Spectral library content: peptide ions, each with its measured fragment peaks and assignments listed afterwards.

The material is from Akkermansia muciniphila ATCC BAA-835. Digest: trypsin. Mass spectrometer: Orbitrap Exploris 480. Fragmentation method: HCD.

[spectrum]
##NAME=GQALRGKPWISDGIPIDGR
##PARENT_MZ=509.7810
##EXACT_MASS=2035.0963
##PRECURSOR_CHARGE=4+
peak 129.102 / 4
peak 130.065 / 6
peak 175.119 / 5 = y1
peak 183.149 / 26 = int IP-CO
peak 186.087 / 9 = b2
peak 201.123 / 7 = int IS
peak 211.144 / 10 = int IP
peak 229.119 / 8 = int ID
peak 232.140 / 39 = y2
peak 245.132 / 4
peak 256.144 / 7 = int PW-CO
peak 279.156 / 88 = y5++
peak 282.181 / 7
peak 283.184 / 8
peak 284.140 / 19 = int PW
peak 347.167 / 40 = y3
peak 397.226 / 13 = int PWI
peak 460.252 / 36 = y4
peak 478.288 / 18
peak 526.306 / 5 = b5
peak 540.338 / 6
peak 540.830 / 5
peak 554.325 / 4 = b10++
peak 557.304 / 100 = y5
peak 583.333 / 4 = b6
peak 588.839 / 6 = b11-H2O++
peak 597.841 / 7 = b11++
peak 627.324 / 5
peak 655.352 / 5 = b12++
peak 669.867 / 10
peak 674.860 / 7 = b13-H2O++
peak 683.866 / 31 = b13++
peak 711.427 / 8 = b7
peak 726.410 / 12
peak 740.409 / 8 = b14++
peak 759.451 / 5
peak 768.451 / 4
peak 955.569 / 12
peak 970.505 / 8
peak 1083.591 / 7
Conf.: confident

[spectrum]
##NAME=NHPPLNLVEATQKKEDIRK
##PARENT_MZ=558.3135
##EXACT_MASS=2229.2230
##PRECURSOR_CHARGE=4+
peak 110.071 / 23 = immonium H
peak 129.102 / 23 = y1-H2O
peak 175.118 / 5
peak 235.082 / 6 = b2-NH3
peak 252.109 / 12 = b2
peak 288.203 / 6
peak 308.164 / 6
peak 337.175 / 7 = b6++
peak 371.207 / 5
peak 393.716 / 6 = b7++
peak 416.298 / 24 = y3
peak 420.739 / 6
peak 422.240 / 7 = int PPLN
peak 443.250 / 6 = b8++
peak 446.216 / 7 = b4
peak 501.756 / 7
peak 573.337 / 10 = y9++
peak 600.326 / 6
peak 608.853 / 22 = y10++
peak 609.345 / 15
peak 614.327 / 6
peak 615.326 / 10
peak 641.830 / 8
peak 642.332 / 19
peak 642.834 / 21
peak 660.377 / 20
peak 664.372 / 19 = y11-H2O++
peak 673.365 / 100
peak 673.875 / 44
peak 680.337 / 11
peak 699.355 / 9
peak 699.856 / 20
peak 722.908 / 34 = y12++
peak 748.875 / 5
peak 749.386 / 9
peak 779.457 / 7 = y13++
peak 786.426 / 28 = b7
peak 788.461 / 11 = y6
peak 916.559 / 5 = y7
peak 930.450 / 8
Conf.: confident

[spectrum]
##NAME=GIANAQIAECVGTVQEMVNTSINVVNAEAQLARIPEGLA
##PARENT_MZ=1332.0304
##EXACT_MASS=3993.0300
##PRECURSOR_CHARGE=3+
peak 227.103 / 9 = int PE
peak 284.124 / 11 = int PEG
peak 369.214 / 14
peak 397.208 / 20 = int IPEG
peak 427.229 / 8 = b5
peak 486.256 / 100 = y5
peak 498.267 / 4
peak 538.261 / 9 = b6-NH3
peak 555.290 / 7 = b6
peak 599.340 / 21 = y6
peak 627.313 / 4
peak 651.346 / 12 = b7-NH3
peak 668.374 / 14 = b7
peak 722.386 / 5 = b8-NH3
peak 739.411 / 6 = b8
peak 755.444 / 31 = y7
peak 792.881 / 4
peak 793.391 / 5
peak 826.482 / 17 = y8
peak 851.423 / 4 = b9-NH3
peak 868.449 / 7 = b9
peak 939.561 / 11 = y9
peak 954.439 / 3 = b10-NH3
peak 967.537 / 5
peak 971.463 / 7 = b10
peak 1053.512 / 4 = b11-NH3
peak 1066.600 / 5
peak 1067.615 / 10 = y10
peak 1070.532 / 12 = b11
peak 1138.659 / 11 = y11
peak 1222.611 / 4
peak 1228.597 / 4 = b13
peak 1267.700 / 12 = y12
peak 1279.701 / 5
peak 1309.652 / 6 = b14-H2O
peak 1327.665 / 4 = b14
peak 1338.736 / 7 = y13
peak 1452.782 / 15 = y14
peak 1551.849 / 14 = y15
peak 1764.972 / 6 = y17
Conf.: probable

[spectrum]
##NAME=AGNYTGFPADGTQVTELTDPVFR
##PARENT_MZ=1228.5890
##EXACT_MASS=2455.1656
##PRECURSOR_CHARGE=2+
peak 243.108 / 12 = b3
peak 378.178 / 9
peak 439.212 / 9
peak 508.219 / 8
peak 518.308 / 100 = y4
peak 547.215 / 9 = b6-NH3
peak 552.307 / 9
peak 564.242 / 7 = b6
peak 576.822 / 30
peak 623.345 / 8
peak 627.430 / 22
peak 633.341 / 10 = y5
peak 666.289 / 20
peak 676.272 / 15
peak 683.311 / 8 = a7
peak 693.297 / 13 = b7-H2O
peak 694.285 / 37 = b7-NH3
peak 711.309 / 22 = b7
peak 734.383 / 14 = y6
peak 839.510 / 10
peak 847.470 / 13 = y7
peak 873.441 / 26 = y16++
peak 976.514 / 10 = y8
peak 986.505 / 8
peak 996.493 / 12
peak 1077.556 / 28 = y9
peak 1152.639 / 36
peak 1176.631 / 12 = y10
peak 1223.622 / 9
peak 1267.656 / 8
peak 1304.683 / 9 = y11
peak 1345.671 / 9
peak 1462.760 / 19 = y13
peak 1567.768 / 7
peak 1568.200 / 8
peak 1577.781 / 9 = y14
peak 1745.883 / 63 = y16
peak 1746.865 / 66
peak 1747.821 / 17
peak 1950.962 / 7
Conf.: confident